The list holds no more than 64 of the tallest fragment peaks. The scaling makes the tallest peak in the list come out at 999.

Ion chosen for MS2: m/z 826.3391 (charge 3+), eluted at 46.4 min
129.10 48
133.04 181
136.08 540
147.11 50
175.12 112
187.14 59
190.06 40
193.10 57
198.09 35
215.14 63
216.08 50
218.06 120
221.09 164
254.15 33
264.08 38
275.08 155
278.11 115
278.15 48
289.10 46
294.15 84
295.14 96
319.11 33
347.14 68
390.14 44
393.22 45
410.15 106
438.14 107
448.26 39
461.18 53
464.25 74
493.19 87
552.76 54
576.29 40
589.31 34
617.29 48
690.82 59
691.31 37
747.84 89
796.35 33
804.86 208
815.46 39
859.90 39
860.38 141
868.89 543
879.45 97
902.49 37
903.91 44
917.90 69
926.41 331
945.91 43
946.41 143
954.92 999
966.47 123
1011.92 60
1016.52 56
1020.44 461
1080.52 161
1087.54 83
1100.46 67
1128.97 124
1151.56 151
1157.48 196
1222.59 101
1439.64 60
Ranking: {"YGGC(+57.02)MGN(+0.98)QNNFENEREC(+57.02)LQR": "fairly confident"}
Molecular formula: C98H149N33O37S3
Calculated monoisotopic mass: 2475.9954 Da
Mass error: +0.0 ppm
Explained intensity: 71%
Cleavages seen: 14 of 19
Protein: Protein AMBP (LOC127370529, A0A8P4GKL5)
Position in protein: 267-286
Organism: Dicentrarchus labrax
Measured neutral mass: 2475.995 Da
Annotation: y15^2 (954.92), y13^2 (868.89), imm Y (136.08), y16^2 (1020.44), y14^2 (926.41), y12^2 (804.86), y19^2 (1157.48), imm C(cam) (133.04), b2 (221.09), int(GGC(+57.02)) (275.08), y15-NH3^2 (946.41), y13-NH3^2 (860.38), y18^2 (1128.97), int(GC(+57.02)) (218.06), b3 (278.11), y1 (175.12), b4 (438.14), a4 (410.15), y11^2 (747.84), y14-NH3^2 (917.90), y17^2 (1100.46), y16-NH3^2 (1011.92), y10^2 (690.82), a2 (193.10), y8^2 (552.76), y9^2 (617.29), y15-H2O^2 (945.91), int(GC(+57.02)-CO) (190.06), y4 (576.29), y12-NH3^2 (796.35)

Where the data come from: The biological source of the sample is Dicentrarchus labrax. Sample details: material: blood serum. Protease used: trypsin. Acquired on Orbitrap Exploris 480.